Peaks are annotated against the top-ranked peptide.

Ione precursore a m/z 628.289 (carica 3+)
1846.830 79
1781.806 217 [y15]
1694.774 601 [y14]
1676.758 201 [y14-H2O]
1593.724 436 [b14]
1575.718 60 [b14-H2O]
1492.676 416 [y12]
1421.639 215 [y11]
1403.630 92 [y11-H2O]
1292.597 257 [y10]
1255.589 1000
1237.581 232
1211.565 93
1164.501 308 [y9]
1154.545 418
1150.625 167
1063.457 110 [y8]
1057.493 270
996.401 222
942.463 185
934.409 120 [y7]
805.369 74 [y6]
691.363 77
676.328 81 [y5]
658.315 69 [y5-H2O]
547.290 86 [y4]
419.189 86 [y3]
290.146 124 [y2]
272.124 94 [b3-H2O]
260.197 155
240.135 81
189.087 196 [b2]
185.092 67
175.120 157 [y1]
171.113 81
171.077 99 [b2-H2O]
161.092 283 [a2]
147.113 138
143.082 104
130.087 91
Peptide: TSTTAEKTEEEEKEDR (confident, 99%)
Modifications: none
Molecular formula: C74H123N21O36
Intensity explained: 56%
Bonds covered: 14 of 15
From protein: ATP-dependent RNA helicase DDX19A (Ddx19a, Q61655)
Species: Mus musculus
Observed mass: 1881.845 Da

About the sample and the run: Species: Mus musculus. Sample details: strain: NOD; material: pancreatic islets. Digest: trypsin. The experiment used timsTOF as its mass spectrometer. These are deconvoluted peaks, so an ion of higher charge, the precursor included, can appear at its 1+ m/z.